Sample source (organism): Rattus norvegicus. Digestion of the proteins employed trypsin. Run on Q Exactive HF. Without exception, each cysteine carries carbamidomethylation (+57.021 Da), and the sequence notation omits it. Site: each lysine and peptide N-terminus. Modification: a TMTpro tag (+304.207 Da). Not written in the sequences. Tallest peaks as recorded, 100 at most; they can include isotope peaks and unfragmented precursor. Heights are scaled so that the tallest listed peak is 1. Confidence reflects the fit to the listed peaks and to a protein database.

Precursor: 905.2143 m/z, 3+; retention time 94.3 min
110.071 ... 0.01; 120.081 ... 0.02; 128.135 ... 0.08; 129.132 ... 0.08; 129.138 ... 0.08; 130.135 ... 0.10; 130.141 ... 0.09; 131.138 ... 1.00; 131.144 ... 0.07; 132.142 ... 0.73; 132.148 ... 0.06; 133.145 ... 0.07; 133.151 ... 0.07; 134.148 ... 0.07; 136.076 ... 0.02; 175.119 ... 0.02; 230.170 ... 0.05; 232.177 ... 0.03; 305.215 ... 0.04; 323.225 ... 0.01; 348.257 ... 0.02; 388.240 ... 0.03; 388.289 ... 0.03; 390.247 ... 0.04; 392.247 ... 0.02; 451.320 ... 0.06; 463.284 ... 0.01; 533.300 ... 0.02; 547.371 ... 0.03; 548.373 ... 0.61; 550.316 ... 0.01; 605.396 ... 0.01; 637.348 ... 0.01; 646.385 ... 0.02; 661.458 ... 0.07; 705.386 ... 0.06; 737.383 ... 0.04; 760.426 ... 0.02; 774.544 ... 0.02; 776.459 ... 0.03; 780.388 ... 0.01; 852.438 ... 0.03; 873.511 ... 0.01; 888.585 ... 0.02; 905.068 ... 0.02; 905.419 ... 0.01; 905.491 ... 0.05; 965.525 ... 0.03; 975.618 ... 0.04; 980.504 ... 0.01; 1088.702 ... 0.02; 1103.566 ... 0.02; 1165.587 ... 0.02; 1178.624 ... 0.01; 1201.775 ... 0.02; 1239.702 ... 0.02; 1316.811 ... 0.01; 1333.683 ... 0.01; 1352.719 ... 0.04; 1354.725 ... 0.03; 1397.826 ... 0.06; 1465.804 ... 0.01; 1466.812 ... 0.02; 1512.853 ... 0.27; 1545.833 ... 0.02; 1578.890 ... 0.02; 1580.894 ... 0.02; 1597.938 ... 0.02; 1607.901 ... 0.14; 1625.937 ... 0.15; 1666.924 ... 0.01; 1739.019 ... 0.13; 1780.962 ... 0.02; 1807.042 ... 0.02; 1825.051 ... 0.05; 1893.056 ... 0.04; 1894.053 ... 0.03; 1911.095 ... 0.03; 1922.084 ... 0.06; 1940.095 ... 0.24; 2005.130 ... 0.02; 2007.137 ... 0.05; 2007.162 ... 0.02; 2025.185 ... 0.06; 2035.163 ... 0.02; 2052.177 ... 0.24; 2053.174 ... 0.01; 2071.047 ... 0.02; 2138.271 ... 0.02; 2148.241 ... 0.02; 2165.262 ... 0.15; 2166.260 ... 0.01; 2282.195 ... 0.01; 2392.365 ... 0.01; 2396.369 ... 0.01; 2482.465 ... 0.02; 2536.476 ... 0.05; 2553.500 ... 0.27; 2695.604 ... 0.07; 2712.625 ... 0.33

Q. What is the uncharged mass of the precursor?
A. Computed: 2712.621 Da. Method: (m/z − 1.00728) × 3.

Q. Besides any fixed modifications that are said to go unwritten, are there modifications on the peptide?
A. No, there is none to report.

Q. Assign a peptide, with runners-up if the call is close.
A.
- SASSTNLKDILSNLIPK (99%)

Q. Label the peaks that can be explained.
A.
m/z 128.14: reporter
m/z 129.13: reporter
m/z 129.14: reporter
m/z 130.14: reporter
m/z 130.14: reporter
m/z 131.14: reporter
m/z 131.14: reporter
m/z 132.14: reporter
m/z 132.15: reporter
m/z 133.15: reporter
m/z 133.15: reporter
m/z 134.15: reporter
m/z 305.22: intact tag
m/z 392.25: b1
m/z 451.32: y1
m/z 463.28: b2
m/z 548.37: y2
m/z 550.32: b3
m/z 637.35: b4
m/z 661.46: y3
m/z 774.54: y4
m/z 852.44: b6
m/z 888.59: y5
m/z 965.53: b7
m/z 975.62: y6
m/z 1088.70: y7
m/z 1201.78: y8
m/z 1316.81: y9
m/z 1397.83: b8
m/z 1512.85: b9
m/z 1597.94: a10
m/z 1625.94: b10
m/z 1739.02: b11
m/z 1922.08: b13-18
m/z 1940.10: b13
m/z 2035.16: b14-18
m/z 2148.24: b15-18